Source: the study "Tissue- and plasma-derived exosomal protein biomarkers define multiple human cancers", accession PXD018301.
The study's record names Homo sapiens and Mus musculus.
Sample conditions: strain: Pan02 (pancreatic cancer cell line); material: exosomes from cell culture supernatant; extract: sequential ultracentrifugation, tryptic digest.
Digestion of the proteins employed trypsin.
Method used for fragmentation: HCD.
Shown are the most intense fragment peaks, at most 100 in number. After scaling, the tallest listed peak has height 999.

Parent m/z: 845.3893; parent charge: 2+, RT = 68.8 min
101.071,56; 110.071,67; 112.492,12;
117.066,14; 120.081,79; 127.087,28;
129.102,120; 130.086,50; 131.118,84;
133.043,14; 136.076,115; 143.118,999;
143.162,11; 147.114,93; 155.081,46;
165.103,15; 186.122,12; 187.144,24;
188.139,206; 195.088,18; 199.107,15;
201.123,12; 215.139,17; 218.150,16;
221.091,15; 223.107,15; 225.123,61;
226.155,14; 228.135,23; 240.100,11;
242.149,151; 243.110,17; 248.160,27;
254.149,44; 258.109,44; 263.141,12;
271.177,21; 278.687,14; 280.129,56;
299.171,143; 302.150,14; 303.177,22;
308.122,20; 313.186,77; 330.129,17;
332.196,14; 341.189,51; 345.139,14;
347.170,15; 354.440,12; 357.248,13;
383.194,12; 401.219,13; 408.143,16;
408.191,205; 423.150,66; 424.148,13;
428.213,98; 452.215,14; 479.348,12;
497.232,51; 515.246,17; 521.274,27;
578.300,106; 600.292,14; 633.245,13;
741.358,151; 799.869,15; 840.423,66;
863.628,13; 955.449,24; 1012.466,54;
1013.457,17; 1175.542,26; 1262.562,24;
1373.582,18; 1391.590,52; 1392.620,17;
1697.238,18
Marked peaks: 147.11 is y1; 248.16 is y2; 408.19 is y3; 521.27 is y4; 578.30 is y5; 741.36 is y6; 840.42 is y7; 955.45 is y8; 1012.47 is y9; 1175.54 is y10; 1262.56 is y11; 1391.59 is y12; 299.17 is b2; 428.21 is b3; 515.25 is b4; 129.10 is y1-H2O; 130.09 is y1-NH3; 1373.58 is y12-H2O; 497.23 is b4-H2O; 143.12 is a1; 271.18 is a2; 221.09 is int YG; 240.10 is int QE-H2O; 258.11 is int QE; 263.14 is int VY; 308.12 is int SYG; 345.14 is int QES; 423.15 is int SYGD; 101.07 is imm. Q; 133.04 is imm. C(cam); 136.08 is imm. Y
Sequence: [Carbamidomethyl]-IQESYGDVYGIC[Carbamidomethyl]TK
Chance of being right: 0.65
Alternative assignments: none
Neutral mass: 1688.764 Da